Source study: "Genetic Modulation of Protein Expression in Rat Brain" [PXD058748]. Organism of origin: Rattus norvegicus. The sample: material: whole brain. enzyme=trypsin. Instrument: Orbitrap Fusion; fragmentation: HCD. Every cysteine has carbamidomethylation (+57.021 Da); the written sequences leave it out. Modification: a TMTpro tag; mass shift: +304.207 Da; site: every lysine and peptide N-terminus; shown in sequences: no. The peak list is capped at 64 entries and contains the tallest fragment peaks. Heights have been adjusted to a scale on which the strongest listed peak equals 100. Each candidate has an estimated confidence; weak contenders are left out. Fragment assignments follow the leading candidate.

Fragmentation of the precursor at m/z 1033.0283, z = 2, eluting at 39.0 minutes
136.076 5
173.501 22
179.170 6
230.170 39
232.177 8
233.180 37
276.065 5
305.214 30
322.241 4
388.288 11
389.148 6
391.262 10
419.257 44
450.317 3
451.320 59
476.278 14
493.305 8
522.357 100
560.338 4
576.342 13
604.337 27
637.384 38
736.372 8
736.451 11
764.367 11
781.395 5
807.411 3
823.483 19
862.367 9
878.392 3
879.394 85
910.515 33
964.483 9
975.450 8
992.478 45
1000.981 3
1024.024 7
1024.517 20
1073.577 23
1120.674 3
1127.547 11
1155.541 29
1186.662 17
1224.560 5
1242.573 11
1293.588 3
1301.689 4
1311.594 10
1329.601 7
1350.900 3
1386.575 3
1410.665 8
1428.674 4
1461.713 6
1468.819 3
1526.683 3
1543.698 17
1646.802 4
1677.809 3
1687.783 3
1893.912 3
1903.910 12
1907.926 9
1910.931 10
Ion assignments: 451.320 is y1 +K | 522.357 is y2 +A | 637.384 is y3 +D | 736.451 is y4 +V | 823.483 is y5 +S | 910.515 is y6 +S | 1073.577 is y7 +Y | 1186.662 is y8 +L | 1301.689 is y9 +D | 1461.713 is y10 +C | 1646.802 is y12 +GQ | 419.257 is b1 +N | 476.278 is b2 +G | 604.337 is b3 +Q | 764.367 is b4 +C | 879.394 is b5 +D | 992.478 is b6 +L | 1155.541 is b7 +Y | 1242.573 is b8 +S | 1329.601 is b9 +S | 1428.674 is b10 +V | 1543.698 is b11 +D | 862.367 is b5-NH3 | 975.450 is b6-NH3 | 1224.560 is b8-H2O | 1311.594 is b9-H2O | 1410.665 is b10-H2O | 1526.683 is b11-NH3 | 391.262 is a1 | 576.342 is a3 | 736.372 is a4 | 964.483 is a6 | 1127.547 is a7 | 1024.024 is precursor-H2O^2 | 1024.517 is precursor-NH3^2 | 276.065 is int. CD | 389.148 is int. CDL | 136.076 is Imm-Y | 305.214 is tag ion
Best match: NGQCDLYSSVDAK - 99%
Modifications: only the fixed ones; Elemental formula: C75[13C]14H143N19[15N]4O30S; Calculated mass: 2064.0443 Da; Mass error: -1.1 ppm; Explained intensity: 79%; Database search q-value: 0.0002; From protein: Glutamate receptor ionotropic, delta-2 (Grid2, Q63226); Residues: 808-820; Observed mass: 2064.042 Da